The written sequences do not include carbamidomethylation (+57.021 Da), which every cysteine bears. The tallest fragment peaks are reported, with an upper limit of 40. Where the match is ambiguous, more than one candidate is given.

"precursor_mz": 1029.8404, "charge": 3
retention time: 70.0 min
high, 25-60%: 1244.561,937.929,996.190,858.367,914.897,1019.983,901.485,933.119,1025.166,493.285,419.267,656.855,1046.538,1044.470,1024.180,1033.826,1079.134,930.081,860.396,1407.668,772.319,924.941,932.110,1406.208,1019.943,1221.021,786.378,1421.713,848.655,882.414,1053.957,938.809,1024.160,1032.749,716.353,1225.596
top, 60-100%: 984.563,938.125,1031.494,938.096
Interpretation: YIPLYTGHVQSTNADDVDNPLGDIASLAK (60%)
Identified fragments: 656.855 y13++, 984.563 y10+, 1024.180 parent-NH3+++, 1406.208 y27++

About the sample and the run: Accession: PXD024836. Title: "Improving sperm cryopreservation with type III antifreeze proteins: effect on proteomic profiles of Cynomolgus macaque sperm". Washed sperm were sonicated in lysis buffer, and protein was quantified by BCA and digested with trypsin. Peptides were separated on a 25 cm C18 column with a nanoElute UHPLC and analysed label-free on a timsTOF Pro in PASEF mode. Experimental condition: organism: Macaca fascicularis; material: sperm. Protease used: trypsin. Acquisition was done on timsTOF Pro.